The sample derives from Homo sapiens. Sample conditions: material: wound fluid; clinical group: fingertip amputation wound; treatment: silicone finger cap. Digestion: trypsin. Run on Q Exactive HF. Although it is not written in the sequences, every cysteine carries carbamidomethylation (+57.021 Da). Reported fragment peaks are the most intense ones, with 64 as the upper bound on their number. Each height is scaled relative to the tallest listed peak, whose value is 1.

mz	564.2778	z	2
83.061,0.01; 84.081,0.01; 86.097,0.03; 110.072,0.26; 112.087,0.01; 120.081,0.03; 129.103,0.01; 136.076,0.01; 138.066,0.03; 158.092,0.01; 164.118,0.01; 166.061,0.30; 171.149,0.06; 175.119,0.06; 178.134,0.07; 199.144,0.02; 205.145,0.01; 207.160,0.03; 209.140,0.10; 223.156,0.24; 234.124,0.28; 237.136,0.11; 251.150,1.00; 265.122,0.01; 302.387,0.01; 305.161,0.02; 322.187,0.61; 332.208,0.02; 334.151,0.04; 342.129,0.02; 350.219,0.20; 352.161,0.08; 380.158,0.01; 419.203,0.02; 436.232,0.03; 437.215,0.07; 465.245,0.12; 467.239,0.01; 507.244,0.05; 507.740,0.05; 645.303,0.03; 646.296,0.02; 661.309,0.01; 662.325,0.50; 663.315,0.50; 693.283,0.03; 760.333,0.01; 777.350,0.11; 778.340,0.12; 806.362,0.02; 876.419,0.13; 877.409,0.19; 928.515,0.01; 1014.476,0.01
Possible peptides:
  LHVDPEN(deam)FR | 0.99
Molecular formula: C50H74N14O16 | Calculated mass: 1126.5407 Da | Precursor mass error: +0.3 ppm | Backbone bonds with an ion: 7 of 8
Assigned peaks: 86.097 imm L/I, 110.072 imm H, 112.087 imm R-17, 120.081 imm F, 158.092 y1-17, 175.119 y1, 209.140 internal-HV-28, 223.156 a2, 237.136 internal-HV, 251.150 b2, 305.161 y2-17, 322.187 y2, 332.208 b3-18, 342.129 internal-DPE, 350.219 b3, 352.161 internal-HVD, 419.203 y3-18, 437.215 y3, 465.245 b4, 507.740 y8(2+), 645.303 y5-18, 663.315 y5, 760.333 y6-18, 778.340 y6, 806.362 b7, 877.409 y7, 1014.476 y8